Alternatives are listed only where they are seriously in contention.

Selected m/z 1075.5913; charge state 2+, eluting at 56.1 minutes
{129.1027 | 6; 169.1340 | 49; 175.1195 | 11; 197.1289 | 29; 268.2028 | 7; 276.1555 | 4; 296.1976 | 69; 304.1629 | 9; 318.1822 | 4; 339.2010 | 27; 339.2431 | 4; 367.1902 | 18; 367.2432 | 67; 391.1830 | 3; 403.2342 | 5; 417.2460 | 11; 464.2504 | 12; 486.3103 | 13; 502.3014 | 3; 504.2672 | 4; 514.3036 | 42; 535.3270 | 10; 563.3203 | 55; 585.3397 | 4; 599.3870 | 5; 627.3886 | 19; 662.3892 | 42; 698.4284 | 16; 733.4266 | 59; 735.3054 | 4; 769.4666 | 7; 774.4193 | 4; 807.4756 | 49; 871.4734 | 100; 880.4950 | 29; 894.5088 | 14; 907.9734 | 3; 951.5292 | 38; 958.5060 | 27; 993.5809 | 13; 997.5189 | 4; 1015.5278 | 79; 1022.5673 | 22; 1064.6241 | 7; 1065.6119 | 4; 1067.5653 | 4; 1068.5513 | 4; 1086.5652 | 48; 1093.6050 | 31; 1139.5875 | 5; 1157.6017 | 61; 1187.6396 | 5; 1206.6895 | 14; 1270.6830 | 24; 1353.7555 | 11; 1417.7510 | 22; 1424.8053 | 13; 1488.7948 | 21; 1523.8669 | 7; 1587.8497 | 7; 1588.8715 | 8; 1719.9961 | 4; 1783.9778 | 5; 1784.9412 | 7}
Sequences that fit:
  [Gln->pyro-Glu]-QAAIPVVAFIAAGSPPM[Oxidation]ILER	99%
Mods: cyclisation to pyroglutamate on the N-terminus and oxidation on M17; Formula: C99H160N24O27S; Matched intensity: 82%; Backbone bonds with an ion: 15 of 20; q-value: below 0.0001; Stretches of unproven order: Q1-I4, P16-I18
Fragment annotation:
{129.1027 | 6 ?; 169.1340 | 49 int(PV-CO); 175.1195 | 11 y1; 197.1289 | 29 int(PV); 268.2028 | 7 ?; 276.1555 | 4 ?; 296.1976 | 69 int(PVV); 304.1629 | 9 y2; 318.1822 | 4 int(VAF); 339.2010 | 27 ?; 339.2431 | 4 ?; 367.1902 | 18 ?; 367.2432 | 67 ?; 391.1830 | 3 ?; 403.2342 | 5 int(AFIA); 417.2460 | 11 y3; 464.2504 | 12 b5; 486.3103 | 13 ?; 502.3014 | 3 ?; 504.2672 | 4 ?; 514.3036 | 42 int(PVVAF); 535.3270 | 10 a6; 563.3203 | 55 b6; 585.3397 | 4 ?; 599.3870 | 5 ?; 627.3886 | 19 int(PVVAFI); 662.3892 | 42 b7; 698.4284 | 16 ?; 733.4266 | 59 b8; 735.3054 | 4 ?; 769.4666 | 7 ?; 774.4193 | 4 y6; 807.4756 | 49 y7-CH4SO; 871.4734 | 100 y7; 880.4950 | 29 b9; 894.5088 | 14 y8-CH4SO; 907.9734 | 3 ?; 951.5292 | 38 y9-CH4SO; 958.5060 | 27 y8; 993.5809 | 13 b10; 997.5189 | 4 y9-H2O; 1015.5278 | 79 y9; 1022.5673 | 22 y10-CH4SO; 1064.6241 | 7 b11; 1065.6119 | 4 ?; 1067.5653 | 4 ?; 1068.5513 | 4 y10-H2O; 1086.5652 | 48 y10; 1093.6050 | 31 y11-CH4SO; 1139.5875 | 5 y11-H2O; 1157.6017 | 61 y11; 1187.6396 | 5 ?; 1206.6895 | 14 y12-CH4SO; 1270.6830 | 24 y12; 1353.7555 | 11 y13-CH4SO; 1417.7510 | 22 y13; 1424.8053 | 13 ?; 1488.7948 | 21 y14; 1523.8669 | 7 y15-CH4SO; 1587.8497 | 7 y15; 1588.8715 | 8 ?; 1719.9961 | 4 ?; 1783.9778 | 5 y17; 1784.9412 | 7 ?}

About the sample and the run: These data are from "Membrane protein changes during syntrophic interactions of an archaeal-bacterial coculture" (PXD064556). The study's record names Nitratidesulfovibrio vulgaris str. Hildenborough and Methanococcus maripaludis S2. Sample details: treatment: monoculture; material: whole cells; medium: CCMA medium, anaerobic, 37 °C; time: stationary phase. Protein cleavage by trypsin. MS2 spectra: HCD, acquired on Orbitrap Exploris 480.